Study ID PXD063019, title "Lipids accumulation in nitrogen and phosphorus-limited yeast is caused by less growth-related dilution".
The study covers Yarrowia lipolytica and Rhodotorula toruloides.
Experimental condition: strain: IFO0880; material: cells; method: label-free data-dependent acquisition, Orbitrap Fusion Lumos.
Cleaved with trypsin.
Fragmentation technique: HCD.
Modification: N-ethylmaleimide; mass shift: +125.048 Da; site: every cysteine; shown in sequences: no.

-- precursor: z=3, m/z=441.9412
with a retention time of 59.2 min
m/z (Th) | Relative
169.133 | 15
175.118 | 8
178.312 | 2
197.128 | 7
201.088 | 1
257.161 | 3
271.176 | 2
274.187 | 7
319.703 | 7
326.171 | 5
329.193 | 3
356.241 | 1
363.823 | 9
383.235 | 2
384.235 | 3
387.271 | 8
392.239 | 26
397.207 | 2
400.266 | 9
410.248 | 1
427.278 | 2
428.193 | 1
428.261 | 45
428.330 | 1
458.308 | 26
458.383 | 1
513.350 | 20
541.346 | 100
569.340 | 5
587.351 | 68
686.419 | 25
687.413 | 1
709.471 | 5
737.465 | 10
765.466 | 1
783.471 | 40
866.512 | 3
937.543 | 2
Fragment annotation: y1 +R 175.118; y2 +V 274.187; y3 +I 387.271; y4 +A 458.308; y5 +E 587.351; y6 +V 686.419; y7 +P 783.471; y7++ 392.239; b3 +RAT 329.193; b4 +V 428.261; b5 +L 541.346; b5++ 271.176; b6++ +P 319.703; b7 +V 737.465; b8 +E 866.512; b9 +A 937.543; y2-NH3 257.161; y5-H2O 569.340; y7-H2O 765.466; y7-H2O++ 383.235; b4-H2O 410.248; a4 400.266; a5 513.350; a7 709.471; internal PV-CO 169.133; internal PV 197.128; internal EA 201.088; internal PVE 326.171; internal PVEA 397.207
Best hit: RATVLPVEAIVR 99%
Modifications: none
Calculated mass: 1322.8034 Da
Mass error: -1.2 ppm
Bond coverage: 9 of 11
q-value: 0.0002
Measured neutral mass: 1322.802 Da
Order not shown by the fragments: R1-T3